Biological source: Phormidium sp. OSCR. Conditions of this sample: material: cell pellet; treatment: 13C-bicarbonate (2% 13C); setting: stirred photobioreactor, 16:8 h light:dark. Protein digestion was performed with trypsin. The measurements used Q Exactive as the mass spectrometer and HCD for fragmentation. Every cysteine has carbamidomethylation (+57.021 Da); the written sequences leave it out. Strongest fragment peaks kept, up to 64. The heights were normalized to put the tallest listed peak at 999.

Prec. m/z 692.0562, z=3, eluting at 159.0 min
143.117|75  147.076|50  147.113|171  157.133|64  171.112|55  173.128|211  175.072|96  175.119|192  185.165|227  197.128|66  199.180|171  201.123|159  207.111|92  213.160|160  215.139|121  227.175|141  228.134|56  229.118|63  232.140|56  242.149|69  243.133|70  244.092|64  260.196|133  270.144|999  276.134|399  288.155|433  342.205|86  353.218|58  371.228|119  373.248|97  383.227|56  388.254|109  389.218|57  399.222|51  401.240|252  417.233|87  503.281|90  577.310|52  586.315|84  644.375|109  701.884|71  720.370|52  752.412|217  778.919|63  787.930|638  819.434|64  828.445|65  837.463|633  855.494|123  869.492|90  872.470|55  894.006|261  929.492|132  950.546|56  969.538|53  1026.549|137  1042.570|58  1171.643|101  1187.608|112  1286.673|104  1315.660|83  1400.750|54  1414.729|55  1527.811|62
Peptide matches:
1. SSLLVATDIYRPAAIDQLK (firm)
Mods: none
Formula: C93H156N24O29
Error: -0.1 ppm
Bond coverage: 12 of 18
Order taken from the database: I9-R11, P12-I15
Peak assignments:
143.117|75(VA-CO internal)  147.076|50(a2)  147.113|171(y1)  157.133|64(unknown)  171.112|55(VA internal)  173.128|211(SL-CO internal)  175.072|96(b2)  175.119|192(unknown)  185.165|227(LV-CO internal)  197.128|66(unknown)  199.180|171(LL-CO internal)  201.123|159(SL internal)  207.111|92(unknown)  213.160|160(LV internal)  215.139|121(unknown)  227.175|141(LL internal)  228.134|56(unknown)  229.118|63(DI internal)  232.140|56(unknown)  242.149|69(QL internal)  243.133|70(unknown)  244.092|64(DQ internal)  260.196|133(y2)  270.144|999(b3-H2O)  276.134|399(unknown)  288.155|433(b3)  342.205|86(unknown)  353.218|58(PAAI internal)  371.228|119(y3-NH3)  373.248|97(unknown)  383.227|56(b4-H2O)  388.254|109(y3)  389.218|57(unknown)  399.222|51(unknown)  401.240|252(b4)  417.233|87(unknown)  503.281|90(y4)  577.310|52(unknown)  586.315|84(unknown)  644.375|109(y11 2+)  701.884|71(y12 2+)  720.370|52(unknown)  752.412|217(y13 2+)  778.919|63(y14-H2O 2+)  787.930|638(y14 2+)  819.434|64(unknown)  828.445|65(unknown)  837.463|633(y15 2+)  855.494|123(y8)  869.492|90(unknown)  872.470|55(unknown)  894.006|261(y16 2+)  929.492|132(unknown)  950.546|56(y17 2+)  969.538|53(unknown)  1026.549|137(unknown)  1042.570|58(unknown)  1171.643|101(unknown)  1187.608|112(unknown)  1286.673|104(unknown)  1315.660|83(unknown)  1400.750|54(unknown)  1414.729|55(unknown)  1527.811|62(unknown)